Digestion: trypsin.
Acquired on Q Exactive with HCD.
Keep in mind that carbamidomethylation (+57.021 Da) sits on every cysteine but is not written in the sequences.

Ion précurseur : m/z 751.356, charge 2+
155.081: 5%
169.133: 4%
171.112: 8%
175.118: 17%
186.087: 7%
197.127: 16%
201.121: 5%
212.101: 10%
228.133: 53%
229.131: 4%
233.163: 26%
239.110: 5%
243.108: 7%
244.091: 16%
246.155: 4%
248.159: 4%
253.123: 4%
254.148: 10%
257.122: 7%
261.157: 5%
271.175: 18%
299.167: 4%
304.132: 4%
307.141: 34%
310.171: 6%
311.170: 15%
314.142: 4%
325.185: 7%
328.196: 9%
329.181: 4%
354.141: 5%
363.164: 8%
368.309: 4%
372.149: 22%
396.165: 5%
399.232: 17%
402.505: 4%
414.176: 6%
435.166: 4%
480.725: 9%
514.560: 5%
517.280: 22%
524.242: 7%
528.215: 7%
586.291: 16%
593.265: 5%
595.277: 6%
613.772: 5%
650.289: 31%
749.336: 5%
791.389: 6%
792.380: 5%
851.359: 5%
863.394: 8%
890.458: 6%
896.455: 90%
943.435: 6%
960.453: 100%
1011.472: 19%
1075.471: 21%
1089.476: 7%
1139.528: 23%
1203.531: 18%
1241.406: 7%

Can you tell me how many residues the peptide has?
The peptide has 16 residues.

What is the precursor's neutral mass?
Taking the proton mass 1.00728 off the m/z and then multiplying by 2 gives 1500.697 Da.

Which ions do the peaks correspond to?
175.118,y(1)
246.155,y(2)
593.265,y(5)
650.289,y(6)
863.394,y(8)
960.453,y(9)
480.725,y(9)^2+
1075.471,y(10)
1203.531,y(12)
171.112,b(2)
228.133,b(3)
299.167,b(4)
229.131,y(2)-NH3
586.291,y(6)-CH4SO
896.455,y(9)-CH4SO
943.435,y(9)-NH3
1011.472,y(10)-CH4SO
1139.528,y(12)-CH4SO
524.242,b(7)-H2O
271.175,a(4)
186.087,internal GAG
244.091,internal GAD
257.122,internal GAGA
304.132,internal VGM[Oxidation]
311.170,internal PNV

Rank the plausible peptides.
GLGAGADPNVGM[Oxidation]EAAR, 99%